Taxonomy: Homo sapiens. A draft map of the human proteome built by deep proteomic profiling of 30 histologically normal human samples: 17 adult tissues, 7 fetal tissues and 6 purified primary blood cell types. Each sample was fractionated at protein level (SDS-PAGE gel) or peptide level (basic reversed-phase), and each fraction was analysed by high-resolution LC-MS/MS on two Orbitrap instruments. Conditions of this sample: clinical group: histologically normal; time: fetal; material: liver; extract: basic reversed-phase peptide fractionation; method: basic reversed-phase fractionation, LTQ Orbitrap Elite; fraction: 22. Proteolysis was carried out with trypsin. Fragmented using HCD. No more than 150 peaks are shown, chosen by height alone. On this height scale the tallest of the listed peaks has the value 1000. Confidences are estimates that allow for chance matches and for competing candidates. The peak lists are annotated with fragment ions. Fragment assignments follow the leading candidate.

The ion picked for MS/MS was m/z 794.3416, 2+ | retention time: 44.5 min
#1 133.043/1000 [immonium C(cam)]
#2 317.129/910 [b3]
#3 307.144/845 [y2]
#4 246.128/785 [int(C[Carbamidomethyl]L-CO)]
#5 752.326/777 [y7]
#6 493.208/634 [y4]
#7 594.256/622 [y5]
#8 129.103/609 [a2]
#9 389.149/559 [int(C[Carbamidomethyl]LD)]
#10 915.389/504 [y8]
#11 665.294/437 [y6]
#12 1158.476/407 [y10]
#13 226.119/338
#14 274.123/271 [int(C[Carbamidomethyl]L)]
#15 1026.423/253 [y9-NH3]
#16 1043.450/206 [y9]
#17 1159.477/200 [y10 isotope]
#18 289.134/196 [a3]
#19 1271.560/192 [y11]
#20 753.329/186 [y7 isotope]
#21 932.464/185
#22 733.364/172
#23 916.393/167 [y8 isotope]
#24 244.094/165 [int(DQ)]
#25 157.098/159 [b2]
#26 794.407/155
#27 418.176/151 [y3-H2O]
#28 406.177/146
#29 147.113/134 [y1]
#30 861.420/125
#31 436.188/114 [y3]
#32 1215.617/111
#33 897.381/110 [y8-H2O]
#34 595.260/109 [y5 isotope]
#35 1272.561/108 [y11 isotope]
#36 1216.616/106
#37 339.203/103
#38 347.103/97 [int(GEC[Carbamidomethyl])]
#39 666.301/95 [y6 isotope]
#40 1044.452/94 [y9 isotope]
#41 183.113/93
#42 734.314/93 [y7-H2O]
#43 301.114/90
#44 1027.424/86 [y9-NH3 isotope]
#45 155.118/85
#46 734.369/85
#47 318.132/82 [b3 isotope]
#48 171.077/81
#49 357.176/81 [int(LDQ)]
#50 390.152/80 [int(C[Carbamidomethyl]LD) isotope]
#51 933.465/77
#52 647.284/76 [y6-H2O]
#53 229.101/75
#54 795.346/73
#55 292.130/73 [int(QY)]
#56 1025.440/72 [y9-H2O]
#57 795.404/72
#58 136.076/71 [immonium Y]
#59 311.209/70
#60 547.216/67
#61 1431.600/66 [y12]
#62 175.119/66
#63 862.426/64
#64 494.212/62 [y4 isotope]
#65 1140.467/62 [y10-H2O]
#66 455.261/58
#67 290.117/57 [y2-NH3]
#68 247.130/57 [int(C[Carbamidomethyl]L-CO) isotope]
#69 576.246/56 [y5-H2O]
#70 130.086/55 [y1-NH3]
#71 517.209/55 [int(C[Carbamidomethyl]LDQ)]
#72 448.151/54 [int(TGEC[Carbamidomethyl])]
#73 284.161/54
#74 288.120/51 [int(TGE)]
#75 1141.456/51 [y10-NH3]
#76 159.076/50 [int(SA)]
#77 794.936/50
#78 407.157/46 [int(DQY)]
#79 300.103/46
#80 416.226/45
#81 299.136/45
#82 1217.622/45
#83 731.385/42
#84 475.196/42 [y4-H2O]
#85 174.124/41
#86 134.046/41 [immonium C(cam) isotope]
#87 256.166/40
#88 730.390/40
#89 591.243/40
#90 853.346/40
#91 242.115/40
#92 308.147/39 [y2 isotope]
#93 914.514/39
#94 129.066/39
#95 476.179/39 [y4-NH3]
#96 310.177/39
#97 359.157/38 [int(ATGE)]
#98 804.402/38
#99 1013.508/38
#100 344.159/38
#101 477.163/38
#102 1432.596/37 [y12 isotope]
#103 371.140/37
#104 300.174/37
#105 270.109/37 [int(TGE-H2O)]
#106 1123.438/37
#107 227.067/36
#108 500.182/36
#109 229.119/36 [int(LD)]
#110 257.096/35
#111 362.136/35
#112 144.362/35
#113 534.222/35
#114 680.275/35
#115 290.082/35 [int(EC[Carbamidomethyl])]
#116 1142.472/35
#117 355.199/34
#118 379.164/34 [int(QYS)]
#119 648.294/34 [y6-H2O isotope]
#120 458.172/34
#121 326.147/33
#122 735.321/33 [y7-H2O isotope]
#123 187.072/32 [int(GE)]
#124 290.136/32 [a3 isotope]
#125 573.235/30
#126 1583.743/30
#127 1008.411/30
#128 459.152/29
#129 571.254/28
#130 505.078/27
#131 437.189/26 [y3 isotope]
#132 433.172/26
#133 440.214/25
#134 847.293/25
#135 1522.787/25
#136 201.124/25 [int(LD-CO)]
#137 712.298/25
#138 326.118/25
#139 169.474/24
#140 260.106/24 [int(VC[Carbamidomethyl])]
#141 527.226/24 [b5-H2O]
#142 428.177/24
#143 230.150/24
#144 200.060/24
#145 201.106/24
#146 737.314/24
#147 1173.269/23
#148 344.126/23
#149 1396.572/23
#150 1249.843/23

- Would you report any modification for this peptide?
  Yes, modified as follows: carbamidomethylation on C3 and carbamidomethylation on C13.

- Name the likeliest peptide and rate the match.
  GVC[Carbamidomethyl]LDQYSATGEC[Carbamidomethyl]K (99%)

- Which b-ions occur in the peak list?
  b2 and b3.

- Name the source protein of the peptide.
  Stabilin-2 (STAB2, Q8WWQ8), residues 1974 to 1987.